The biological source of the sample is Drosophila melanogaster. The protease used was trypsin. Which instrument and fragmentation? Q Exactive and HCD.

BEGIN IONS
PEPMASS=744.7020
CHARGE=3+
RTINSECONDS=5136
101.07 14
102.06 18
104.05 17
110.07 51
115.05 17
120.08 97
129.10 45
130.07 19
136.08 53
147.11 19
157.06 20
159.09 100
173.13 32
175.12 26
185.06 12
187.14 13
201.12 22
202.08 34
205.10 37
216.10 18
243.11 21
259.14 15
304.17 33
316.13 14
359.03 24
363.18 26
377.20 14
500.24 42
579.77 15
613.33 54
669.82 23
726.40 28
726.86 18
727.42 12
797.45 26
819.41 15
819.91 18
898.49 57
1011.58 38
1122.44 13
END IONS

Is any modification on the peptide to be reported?
None to report.

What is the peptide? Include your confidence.
FGVMENQSNDVLTAIIHGMR
Posterior probability: 99%

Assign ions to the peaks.
mz,ion
101.07,immonium Q
102.06,immonium E
104.05,immonium M
110.07,immonium H
120.08,immonium F
175.12,y1
202.08,internal-SN
205.10,b2
216.10,internal-QS
243.11,internal-NQ
304.17,b3
363.18,y3
500.24,y4
613.33,y5
797.45,y7
898.49,y8
1011.58,y9